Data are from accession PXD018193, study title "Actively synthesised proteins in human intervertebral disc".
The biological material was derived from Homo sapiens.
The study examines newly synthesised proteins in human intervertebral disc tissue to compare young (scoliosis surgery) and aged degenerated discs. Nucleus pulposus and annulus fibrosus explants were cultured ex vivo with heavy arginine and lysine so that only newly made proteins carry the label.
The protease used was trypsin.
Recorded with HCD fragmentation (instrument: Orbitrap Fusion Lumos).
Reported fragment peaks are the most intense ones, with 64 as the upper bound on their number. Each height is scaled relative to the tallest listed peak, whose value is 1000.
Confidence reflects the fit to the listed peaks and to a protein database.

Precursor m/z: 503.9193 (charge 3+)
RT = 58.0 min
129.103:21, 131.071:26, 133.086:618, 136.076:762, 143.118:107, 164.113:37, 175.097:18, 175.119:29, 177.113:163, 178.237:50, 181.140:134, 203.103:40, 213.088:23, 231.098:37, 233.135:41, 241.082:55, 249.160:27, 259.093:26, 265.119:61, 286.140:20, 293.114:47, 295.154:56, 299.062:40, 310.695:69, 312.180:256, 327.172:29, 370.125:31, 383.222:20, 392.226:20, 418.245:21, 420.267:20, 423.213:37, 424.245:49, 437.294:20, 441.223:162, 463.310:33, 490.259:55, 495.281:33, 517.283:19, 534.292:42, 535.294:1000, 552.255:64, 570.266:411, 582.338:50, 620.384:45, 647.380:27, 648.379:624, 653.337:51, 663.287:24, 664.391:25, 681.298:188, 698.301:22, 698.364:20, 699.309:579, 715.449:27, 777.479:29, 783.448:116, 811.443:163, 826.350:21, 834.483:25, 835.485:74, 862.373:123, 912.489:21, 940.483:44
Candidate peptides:
  SR(+6)LGDLYEEEMR(+6): confident
Formula: C50[13C]12H100N18O23S
Mass error: +1.9 ppm
Intensity explained: 72%
Backbone bonds with an ion: 8 of 11
Protein: Vimentin (VIM, P08670)
Location: 144-155
Residues the ladder does not order: S1-G4
Fragment annotation: imm(Y) at 136.076 | y1-NH3 at 164.113 | y1 at 181.140 | int EE-CO at 231.098 | b2-NH3 at 233.135 | int EE-H2O at 241.082 | int EE at 259.093 | int YE-CO at 265.119 | int LGD at 286.140 | int YE at 293.114 | y2-NH3 at 295.154 | y2 at 312.180 | b4 at 420.267 | y3-H2O at 423.213 | y3 at 441.223 | b5-H2O at 517.283 | b5 at 535.294 | y4-H2O at 552.255 | y4 at 570.266 | a6 at 620.384 | b6 at 648.379 | y5-H2O at 681.298 | y5 at 699.309 | a7 at 783.448 | b7 at 811.443 | y6 at 862.373 | a8 at 912.489 | b8 at 940.483